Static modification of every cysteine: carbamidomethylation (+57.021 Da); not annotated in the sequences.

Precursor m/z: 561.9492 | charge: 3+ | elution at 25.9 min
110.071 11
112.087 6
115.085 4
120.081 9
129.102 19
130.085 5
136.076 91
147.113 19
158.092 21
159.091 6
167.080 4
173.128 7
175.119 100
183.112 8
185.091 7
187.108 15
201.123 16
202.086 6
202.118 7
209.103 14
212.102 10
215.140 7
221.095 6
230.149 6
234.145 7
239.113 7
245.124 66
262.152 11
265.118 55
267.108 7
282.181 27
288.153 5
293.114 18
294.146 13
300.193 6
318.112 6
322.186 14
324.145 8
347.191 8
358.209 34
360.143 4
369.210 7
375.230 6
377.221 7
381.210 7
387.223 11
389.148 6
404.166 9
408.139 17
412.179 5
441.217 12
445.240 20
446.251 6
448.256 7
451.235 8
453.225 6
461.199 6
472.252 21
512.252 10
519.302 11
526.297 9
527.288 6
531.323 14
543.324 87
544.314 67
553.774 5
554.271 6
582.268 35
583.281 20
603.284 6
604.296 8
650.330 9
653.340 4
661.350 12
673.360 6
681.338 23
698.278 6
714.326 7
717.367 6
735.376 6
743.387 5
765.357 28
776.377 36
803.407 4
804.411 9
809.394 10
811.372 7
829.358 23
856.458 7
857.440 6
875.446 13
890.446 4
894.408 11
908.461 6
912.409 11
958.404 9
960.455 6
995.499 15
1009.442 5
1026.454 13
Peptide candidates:
* AHLMEVQVN(+0.98)GGTVAEK (99%)
Modified residues: deamidation on N9; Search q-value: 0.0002; From protein: Large ribosomal subunit protein uL3 (RPL3, P39872); Species: Bos taurus; Measured neutral mass: 1682.826 Da; Residues whose order the peaks leave open: A1-H2, G10-V13, A14-E15
Fragment matches: 110.071 is imm. H, 129.102 is y1-H2O, 130.085 is y1-NH3, 147.113 is y1, 209.103 is b2, 322.186 is b3, 347.191 is y3, 453.225 is b4, 512.252 is b9++, 554.271 is a5, 582.268 is b5, 653.340 is a6, 661.350 is y7, 681.338 is b6, 776.377 is y8, 809.394 is b7, 857.440 is y9-H2O, 875.446 is y9, 890.446 is b8-H2O, 908.461 is b8

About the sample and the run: This one is from Bos taurus. Conditions of this sample: strain: Holstein; material: rumen epithelium. Proteins were cut into peptides with trypsin. Mass spectrometer Q Exactive HF, fragmentation HCD.